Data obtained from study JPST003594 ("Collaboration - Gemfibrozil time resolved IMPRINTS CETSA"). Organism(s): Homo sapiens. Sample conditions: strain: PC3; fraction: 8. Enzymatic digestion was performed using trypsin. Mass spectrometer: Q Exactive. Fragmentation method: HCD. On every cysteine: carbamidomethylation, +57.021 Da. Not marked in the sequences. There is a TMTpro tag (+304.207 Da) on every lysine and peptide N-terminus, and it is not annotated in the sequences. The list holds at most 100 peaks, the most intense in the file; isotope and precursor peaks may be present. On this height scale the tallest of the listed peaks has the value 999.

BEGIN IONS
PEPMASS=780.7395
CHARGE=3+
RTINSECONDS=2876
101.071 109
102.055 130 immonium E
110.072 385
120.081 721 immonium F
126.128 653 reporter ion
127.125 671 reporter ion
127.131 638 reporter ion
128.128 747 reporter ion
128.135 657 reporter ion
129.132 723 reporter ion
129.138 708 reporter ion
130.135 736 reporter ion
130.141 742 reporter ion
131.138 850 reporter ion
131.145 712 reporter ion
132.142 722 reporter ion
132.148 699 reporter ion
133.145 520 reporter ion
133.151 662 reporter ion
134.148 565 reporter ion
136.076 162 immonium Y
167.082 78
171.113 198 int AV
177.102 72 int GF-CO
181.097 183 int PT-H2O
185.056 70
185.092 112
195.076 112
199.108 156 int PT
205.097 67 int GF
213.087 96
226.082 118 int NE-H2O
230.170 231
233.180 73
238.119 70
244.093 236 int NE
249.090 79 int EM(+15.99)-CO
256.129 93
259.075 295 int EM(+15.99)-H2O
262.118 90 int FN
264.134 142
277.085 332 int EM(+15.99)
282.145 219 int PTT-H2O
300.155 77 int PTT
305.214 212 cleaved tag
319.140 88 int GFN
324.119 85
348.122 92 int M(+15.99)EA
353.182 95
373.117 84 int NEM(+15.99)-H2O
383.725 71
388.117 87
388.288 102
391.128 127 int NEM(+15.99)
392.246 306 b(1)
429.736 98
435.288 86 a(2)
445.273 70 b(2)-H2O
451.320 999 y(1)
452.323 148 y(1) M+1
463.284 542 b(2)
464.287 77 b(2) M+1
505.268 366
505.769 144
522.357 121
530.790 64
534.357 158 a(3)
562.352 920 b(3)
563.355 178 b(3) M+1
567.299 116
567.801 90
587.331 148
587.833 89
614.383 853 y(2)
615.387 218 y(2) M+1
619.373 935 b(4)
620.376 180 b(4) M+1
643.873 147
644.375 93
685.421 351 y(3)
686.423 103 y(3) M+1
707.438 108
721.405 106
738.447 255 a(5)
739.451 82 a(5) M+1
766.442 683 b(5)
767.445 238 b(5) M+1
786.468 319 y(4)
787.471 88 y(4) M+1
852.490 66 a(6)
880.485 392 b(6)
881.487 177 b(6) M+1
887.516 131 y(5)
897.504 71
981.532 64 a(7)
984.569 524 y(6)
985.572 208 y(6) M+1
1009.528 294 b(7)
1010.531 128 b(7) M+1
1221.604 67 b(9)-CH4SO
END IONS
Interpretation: SAVGFNEM(+15.99)EAPTTAYK (0.99)
Share of listed intensity explained: 87%
Backbone bonds with an ion: 13 of 15
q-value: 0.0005
Source protein: Hematopoietic lineage cell-specific protein (HCLS1, P14317)
Observed mass: 2339.197 Da